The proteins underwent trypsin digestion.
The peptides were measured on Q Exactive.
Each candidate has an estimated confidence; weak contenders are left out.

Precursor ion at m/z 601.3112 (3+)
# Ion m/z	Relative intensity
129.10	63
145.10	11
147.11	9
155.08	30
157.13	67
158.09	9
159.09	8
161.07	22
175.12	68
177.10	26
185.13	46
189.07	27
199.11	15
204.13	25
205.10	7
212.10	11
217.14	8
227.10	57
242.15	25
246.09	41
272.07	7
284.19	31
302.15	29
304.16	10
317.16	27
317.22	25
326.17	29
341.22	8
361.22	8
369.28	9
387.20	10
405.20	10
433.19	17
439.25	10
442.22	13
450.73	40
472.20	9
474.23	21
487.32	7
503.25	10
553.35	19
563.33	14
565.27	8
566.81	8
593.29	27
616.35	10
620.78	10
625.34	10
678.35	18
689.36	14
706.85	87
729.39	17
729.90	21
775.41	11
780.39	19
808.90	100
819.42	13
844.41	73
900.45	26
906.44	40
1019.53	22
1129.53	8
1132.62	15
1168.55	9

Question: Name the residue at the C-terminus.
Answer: That is arginine (R).

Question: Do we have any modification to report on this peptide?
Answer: No, none to report.

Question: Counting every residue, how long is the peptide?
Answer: 17 amino acid residues.

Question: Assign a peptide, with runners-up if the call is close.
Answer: GMGVPEVLLSGHHEAIR
Confidence: 90%
Competing matches: LAGFGGLGQRPNPMTER with an M+1 precursor, probability 5%
The evidence is split between these peptides.

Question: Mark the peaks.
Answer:
158.09 y1-NH3
161.07 a2
175.12 y1
189.07 b2
246.09 b3
326.17 int VPE
439.25 int PEVL
566.81 y10++
616.35 y11++
625.34 y5
729.39 y13++
729.90 y13++ M+1
819.42 y7
906.44 y8
1019.53 y9
1132.62 y10